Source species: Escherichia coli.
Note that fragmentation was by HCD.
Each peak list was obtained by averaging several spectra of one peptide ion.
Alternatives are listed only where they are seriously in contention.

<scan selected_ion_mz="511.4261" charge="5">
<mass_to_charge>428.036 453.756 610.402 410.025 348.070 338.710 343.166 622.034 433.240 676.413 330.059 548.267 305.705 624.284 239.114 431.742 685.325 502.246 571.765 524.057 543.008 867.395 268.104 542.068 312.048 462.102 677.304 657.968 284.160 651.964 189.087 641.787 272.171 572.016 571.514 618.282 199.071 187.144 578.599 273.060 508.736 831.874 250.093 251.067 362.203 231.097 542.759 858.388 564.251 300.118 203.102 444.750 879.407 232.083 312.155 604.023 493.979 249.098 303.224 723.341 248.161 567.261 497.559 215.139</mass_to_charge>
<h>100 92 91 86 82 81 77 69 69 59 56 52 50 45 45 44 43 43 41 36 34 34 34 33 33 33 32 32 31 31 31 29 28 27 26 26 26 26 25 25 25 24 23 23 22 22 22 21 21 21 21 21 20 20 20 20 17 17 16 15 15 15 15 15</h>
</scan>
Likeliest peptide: ATDT(+79.97)LTHATAHAHEHGHHDAGGTK
Confidence: 0.40
Alternative assignments: AT(+79.97)DTLTHATAHAHEHGHHDAGGTK 0.35; ATDTLT(+79.97)HATAHAHEHGHHDAGGTK 0.20
Protein match: Cytochrome bo(3) ubiquinol oxidase subunit 3 (cyoC, P0ABJ3) | Location: 2-25 | Organism: Escherichia coli
Identified fragments, taking the likeliest candidate: y2 = 248.16 | y4 = 362.20 | y5 = 433.24 | y6 = 548.27 | y7 = 685.33 | y7(2+) = 343.17 | y9 = 879.41 | y10(2+) = 508.74 | y12(2+) = 641.79 | y13(2+) = 677.30 | y14(3+) = 497.56 | y16(2+) = 831.87 | y17(2+) = 867.40 | y17(3+) = 578.60 | y18(3+) = 624.28 | y19(3+) = 657.97 | y11-18(2+) = 564.25 | y17-18(2+) = 858.39